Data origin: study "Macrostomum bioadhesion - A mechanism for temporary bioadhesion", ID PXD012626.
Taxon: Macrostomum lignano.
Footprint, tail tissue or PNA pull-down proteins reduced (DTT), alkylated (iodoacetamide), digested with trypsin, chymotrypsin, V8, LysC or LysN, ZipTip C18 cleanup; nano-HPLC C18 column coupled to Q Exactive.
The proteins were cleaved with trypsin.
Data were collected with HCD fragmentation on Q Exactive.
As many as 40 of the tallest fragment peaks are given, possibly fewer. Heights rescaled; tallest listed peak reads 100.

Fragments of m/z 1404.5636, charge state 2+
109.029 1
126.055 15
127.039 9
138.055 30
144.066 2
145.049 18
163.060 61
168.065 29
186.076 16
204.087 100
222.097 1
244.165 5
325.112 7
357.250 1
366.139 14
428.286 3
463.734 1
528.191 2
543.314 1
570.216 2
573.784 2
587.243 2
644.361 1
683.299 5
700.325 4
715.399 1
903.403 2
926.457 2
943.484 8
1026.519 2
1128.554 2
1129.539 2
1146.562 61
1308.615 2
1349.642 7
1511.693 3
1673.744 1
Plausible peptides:
1. NN[Glycan:HexNAc2Hex9]ATDALPK | 90%
Elemental formula: C109H182N14O70
Mass error: +0.5 ppm
Explained intensity: 71%
Backbone bonds with an ion: 6 of 8
Measured neutral mass: 2807.113 Da
Fragment ions: oxonium HexNAc fragment (138.055) | oxonium HexNAc fragment (144.066) | oxonium HexNAc-2H2O (168.065) | oxonium HexNAc-H2O (186.076) | oxonium HexNAc (204.087) | y2 (244.165) | y3 (357.250) | oxonium HexHexNAc (366.139) | y4 (428.286) | oxonium Hex2HexNAc (528.191) | y5 (543.314) | b6-NH3 (570.216) | Y1²⁺ (573.784) | b6 (587.243) | y6 (644.361) | b7-NH3 (683.299) | b7 (700.325) | y7 (715.399) | Y0 (943.484) | Y1 (1146.562) | Y2 (1349.642) | Y3 (1511.693) | Y4 (1673.744)